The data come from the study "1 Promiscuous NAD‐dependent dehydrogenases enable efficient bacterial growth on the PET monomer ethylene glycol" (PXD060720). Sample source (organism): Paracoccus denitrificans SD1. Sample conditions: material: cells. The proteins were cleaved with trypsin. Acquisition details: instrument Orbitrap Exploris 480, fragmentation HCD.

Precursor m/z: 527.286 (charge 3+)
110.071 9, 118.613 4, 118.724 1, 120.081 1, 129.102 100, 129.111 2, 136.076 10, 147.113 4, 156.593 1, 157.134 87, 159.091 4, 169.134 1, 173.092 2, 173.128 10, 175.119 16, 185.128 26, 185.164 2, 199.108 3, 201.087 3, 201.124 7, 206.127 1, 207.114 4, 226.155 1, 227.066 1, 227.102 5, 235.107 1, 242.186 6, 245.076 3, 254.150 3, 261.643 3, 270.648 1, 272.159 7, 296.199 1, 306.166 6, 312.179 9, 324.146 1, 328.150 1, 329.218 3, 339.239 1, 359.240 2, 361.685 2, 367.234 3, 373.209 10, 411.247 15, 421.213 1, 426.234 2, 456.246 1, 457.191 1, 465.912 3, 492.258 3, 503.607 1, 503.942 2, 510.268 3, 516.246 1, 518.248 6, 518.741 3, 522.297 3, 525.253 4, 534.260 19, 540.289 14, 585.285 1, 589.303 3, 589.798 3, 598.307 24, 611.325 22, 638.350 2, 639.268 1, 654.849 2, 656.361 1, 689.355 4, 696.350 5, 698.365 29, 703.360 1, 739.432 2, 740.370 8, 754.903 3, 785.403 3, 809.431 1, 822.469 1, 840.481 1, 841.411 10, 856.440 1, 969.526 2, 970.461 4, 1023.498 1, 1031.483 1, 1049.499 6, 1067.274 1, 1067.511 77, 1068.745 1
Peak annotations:
- 110.07: H immonium
- 156.59: y_2(2+)
- 157.13: a_2
- 173.09: int(EA-CO)
- 173.13: int(LS-CO)
- 175.12: y_1
- 185.13: b_2
- 199.11: int(PE-CO)
- 201.09: int(EA)
- 201.12: int(LS)
- 206.13: y_3(2+)
- 226.16: int(KP)
- 227.10: int(PE)
- 242.19: int(LK)
- 254.15: b_3-H2O
- 261.64: y_4-H2O(2+)
- 270.65: y_4(2+)
- 272.16: b_3
- 306.17: y_5(2+)
- 312.18: y_2
- 328.15: int(PET)
- 329.22: int(SLK)
- 339.24: int(LKP)
- 361.69: y_6-H2O(2+)
- 367.23: b_4-H2O
- 411.25: y_3
- 421.21: y_7(2+)
- 456.25: int(KPET)
- 457.19: int(PETE)
- 465.91: y_12(3+)
- 503.61: y_13(3+)
- 525.25: y_9-H2O(2+)
- 534.26: y_9(2+)
- 540.29: y_4
- 589.30: y_10-H2O(2+)
- 589.80: y_10-NH3(2+)
- 598.31: y_10(2+)
- 611.33: y_5
- 654.85: y_11(2+)
- 689.36: y_12-H2O(2+)
- 698.37: y_12(2+)
- 739.43: b_7
- 740.37: y_6
- 754.90: y_13(2+)
- 822.47: b_8-H2O
- 840.48: b_8
- 841.41: y_7
- 969.53: b_9
- 970.46: y_8
- 1049.50: y_9-H2O
- 1067.51: y_9
Peptide call: ALSLKPETEAEVHR (99%)
PTMs: none
Calculated monoisotopic mass: 1578.8366 Da
Bonds covered: 13 of 13
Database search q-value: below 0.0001
Protein: Tetratricopeptide TPR_2 repeat protein (Pden_0424, A1AZ44)
Organism: Paracoccus denitrificans
Another precursor seems to contribute: EDIWHPEK (2+), giving y_1 147.11, b_2 245.08, y_3 373.21, y_4 510.27, y_5 696.35, y_6 809.43